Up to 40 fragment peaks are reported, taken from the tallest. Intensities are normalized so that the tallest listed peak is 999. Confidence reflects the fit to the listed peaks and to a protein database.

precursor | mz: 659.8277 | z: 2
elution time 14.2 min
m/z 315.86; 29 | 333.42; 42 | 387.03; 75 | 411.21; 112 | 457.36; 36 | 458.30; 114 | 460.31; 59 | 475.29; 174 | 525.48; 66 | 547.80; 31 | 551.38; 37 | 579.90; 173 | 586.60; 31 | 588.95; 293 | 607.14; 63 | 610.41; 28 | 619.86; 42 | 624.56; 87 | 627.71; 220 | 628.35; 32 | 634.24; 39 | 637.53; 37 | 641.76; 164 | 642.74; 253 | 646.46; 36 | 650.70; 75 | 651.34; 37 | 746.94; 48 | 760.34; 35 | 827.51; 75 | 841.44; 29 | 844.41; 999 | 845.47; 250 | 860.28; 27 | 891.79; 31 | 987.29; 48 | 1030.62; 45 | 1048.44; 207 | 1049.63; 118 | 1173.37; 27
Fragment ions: 460.31 is y4, 646.46 is y6, 844.41 is y8, 1048.44 is y10, 588.95 is y11(2+), 624.56 is y12(2+), 475.29 is b5, 760.34 is b8, 987.29 is b10, 628.35 is y6-H2O, 827.51 is y8-NH3, 579.90 is y11-H2O(2+), 458.30 is b5-NH3, 841.44 is b9-H2O, 845.47 is y8 13C, 1049.63 is y10 13C
Ranked matches:
1. AAQGM[Oxidation]PTSVQNAK (almost certain)
Explained intensity: 63%; Backbone bonds with an ion: 8 of 12; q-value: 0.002; Protein match: T-complex protein 1 subunit alpha (Tb11.01.8510, Q381B0); Position in protein: 178-190; Species: Trypanosoma brucei; Precursor neutral mass: 1317.641 Da; Stretches of unproven order: G4-M5, P6-T7, N11-K13

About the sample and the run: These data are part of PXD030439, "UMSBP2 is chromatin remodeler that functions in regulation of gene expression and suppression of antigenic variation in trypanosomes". Sample: Trypanosoma brucei. Sample details: material: cell lysate; treatment: affinity pull-down with TbUMSBP2 bait; extract: high-salt eluate, SDS-PAGE gel band, tryptic digest. Digest: trypsin. Instrument and fragmentation method: LTQ Orbitrap, CID. Expect fragment mass errors of up to 0.5 m/z.